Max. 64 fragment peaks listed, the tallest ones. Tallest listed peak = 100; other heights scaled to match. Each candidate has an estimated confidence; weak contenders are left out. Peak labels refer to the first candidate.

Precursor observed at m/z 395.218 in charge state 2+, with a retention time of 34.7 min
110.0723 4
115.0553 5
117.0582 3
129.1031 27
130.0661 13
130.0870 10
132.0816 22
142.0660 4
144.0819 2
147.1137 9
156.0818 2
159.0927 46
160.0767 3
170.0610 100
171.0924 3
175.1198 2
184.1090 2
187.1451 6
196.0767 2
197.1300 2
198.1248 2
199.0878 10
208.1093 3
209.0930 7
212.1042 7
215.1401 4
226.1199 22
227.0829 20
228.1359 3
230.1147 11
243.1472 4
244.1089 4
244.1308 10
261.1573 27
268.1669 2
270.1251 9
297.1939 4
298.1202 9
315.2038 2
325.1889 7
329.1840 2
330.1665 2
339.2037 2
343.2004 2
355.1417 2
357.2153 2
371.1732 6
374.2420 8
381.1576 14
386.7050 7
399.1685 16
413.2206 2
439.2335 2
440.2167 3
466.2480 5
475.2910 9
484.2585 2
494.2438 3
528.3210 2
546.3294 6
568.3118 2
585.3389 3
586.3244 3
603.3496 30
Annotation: 129.1031 -> y1-H2O, 130.0870 -> y1-NH3, 147.1137 -> y1, 159.0927 -> imm(W), 212.1042 -> int. GAT-H2O, 230.1147 -> int. GAT, 243.1472 -> y2-H2O, 244.1089 -> b2, 244.1308 -> y2-NH3, 261.1573 -> y2, 329.1840 -> int. TLN, 343.2004 -> int. GATL, 357.2153 -> y3-NH3, 374.2420 -> y3, 386.7050 -> p-NH3++, 475.2910 -> y4, 528.3210 -> y5-H2O, 546.3294 -> y5, 585.3389 -> y6-H2O, 586.3244 -> y6-NH3, 603.3496 -> y6
Best match: WGATLNK
Confidence: high
Matched intensity: 40% | Source protein: Serine-threonine kinase receptor-associated protein (STRAP, Q9Y3F4) | Location: 63-69 | Organism: Homo sapiens | Observed mass: 788.421 Da | Residues the ladder does not order: none

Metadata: The analysed material came from Homo sapiens. Precursors were fragmented using HCD.